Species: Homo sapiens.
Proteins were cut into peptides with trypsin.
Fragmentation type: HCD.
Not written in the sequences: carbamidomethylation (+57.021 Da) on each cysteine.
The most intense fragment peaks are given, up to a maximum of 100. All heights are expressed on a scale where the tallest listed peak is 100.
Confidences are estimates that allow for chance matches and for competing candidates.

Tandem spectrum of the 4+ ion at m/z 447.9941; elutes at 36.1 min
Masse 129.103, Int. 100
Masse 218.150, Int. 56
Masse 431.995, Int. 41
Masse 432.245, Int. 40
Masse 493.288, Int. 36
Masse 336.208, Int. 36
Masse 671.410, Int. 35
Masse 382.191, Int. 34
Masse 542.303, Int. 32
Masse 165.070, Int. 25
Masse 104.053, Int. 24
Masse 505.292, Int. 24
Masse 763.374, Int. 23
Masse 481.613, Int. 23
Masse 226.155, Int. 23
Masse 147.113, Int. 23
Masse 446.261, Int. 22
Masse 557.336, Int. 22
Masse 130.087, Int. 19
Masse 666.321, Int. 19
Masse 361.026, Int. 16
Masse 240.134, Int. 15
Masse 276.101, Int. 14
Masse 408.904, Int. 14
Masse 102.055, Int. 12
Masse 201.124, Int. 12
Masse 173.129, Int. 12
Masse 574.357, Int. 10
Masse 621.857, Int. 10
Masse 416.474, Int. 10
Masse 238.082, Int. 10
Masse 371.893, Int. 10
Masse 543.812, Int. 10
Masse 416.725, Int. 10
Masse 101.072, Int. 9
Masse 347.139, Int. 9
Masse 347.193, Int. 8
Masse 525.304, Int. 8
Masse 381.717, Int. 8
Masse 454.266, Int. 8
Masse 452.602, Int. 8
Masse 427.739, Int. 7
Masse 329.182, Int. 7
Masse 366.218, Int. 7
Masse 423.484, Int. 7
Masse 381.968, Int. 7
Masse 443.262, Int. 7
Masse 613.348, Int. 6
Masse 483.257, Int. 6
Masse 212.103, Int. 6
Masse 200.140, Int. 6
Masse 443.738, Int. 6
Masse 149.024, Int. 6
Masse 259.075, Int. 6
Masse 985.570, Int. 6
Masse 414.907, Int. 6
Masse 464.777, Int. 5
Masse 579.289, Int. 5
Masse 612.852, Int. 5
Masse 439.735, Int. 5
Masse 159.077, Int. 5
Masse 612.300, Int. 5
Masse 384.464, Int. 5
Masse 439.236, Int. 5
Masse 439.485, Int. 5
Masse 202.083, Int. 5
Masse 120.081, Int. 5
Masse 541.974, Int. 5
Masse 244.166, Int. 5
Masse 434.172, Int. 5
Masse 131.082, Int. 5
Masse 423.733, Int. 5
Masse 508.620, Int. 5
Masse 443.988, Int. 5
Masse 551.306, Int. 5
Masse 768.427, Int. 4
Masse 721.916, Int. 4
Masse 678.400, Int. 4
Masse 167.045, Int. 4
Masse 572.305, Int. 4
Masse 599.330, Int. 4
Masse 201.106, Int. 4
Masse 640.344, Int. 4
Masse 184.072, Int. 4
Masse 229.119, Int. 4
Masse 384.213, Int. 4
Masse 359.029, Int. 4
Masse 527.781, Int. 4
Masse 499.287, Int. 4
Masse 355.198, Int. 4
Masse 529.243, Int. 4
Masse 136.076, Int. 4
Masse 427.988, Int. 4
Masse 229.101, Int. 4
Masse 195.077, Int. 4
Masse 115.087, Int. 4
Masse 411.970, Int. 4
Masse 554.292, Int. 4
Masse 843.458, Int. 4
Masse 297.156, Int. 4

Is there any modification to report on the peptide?
Yes: oxidation on M1.

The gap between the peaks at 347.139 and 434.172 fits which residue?
The observed gap, 87.033, agrees with the residue mass of serine (S), 87.032.

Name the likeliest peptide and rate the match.
M[Oxidation]QASIEKGGSLPKVEAK [99%]

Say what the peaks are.
101.072 is imm(Q), 102.055 is imm(E), 104.053 is imm(M), 129.103 is y1-H2O+, 130.087 is y1-NH3+, 147.113 is y1+, 184.072 is int GGS-H2O, 200.140 is y2-H2O+, 201.124 is y2-NH3+, 202.083 is int GGS, 212.103 is b2-CH4SO+, 218.150 is y2+, 259.075 is b2-NH3+, 276.101 is b2+, 329.182 is y3-H2O+, 336.208 is y6++, 347.139 is b3+, 347.193 is y3+, 355.198 is int GSLP, 371.893 is y11+++, 414.907 is y12+++, 431.995 is p-CH4SO++++, 432.245 is p-CH4SO++++ M+1, 434.172 is b4+, 443.738 is p-NH3++++, 443.988 is p-NH3++++ M+1, 446.261 is y4+, 452.602 is y13+++, 454.266 is int PKVE, 464.777 is y9++, 481.613 is y14+++, 483.257 is b5-CH4SO+, 493.288 is y10++, 505.292 is y15+++, 525.304 is int PKVEA, 529.243 is b5-H2O+, 557.336 is y11++, 574.357 is y5+, 612.300 is b6-CH4SO+, 612.852 is y12-H2O++, 613.348 is y12-NH3++, 621.857 is y12++, 671.410 is y6+, 678.400 is y13++, 721.916 is y14++, 985.570 is y10+

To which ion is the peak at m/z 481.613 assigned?
What appears at m/z 481.613 is y14+++, namely the last 14 residues (SIEKGGSLPKVEAK), charge 3+.

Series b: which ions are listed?
b2, b3 and b4.

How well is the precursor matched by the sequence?
The deviation from the calculated m/z of 447.9936 is +1.2 ppm.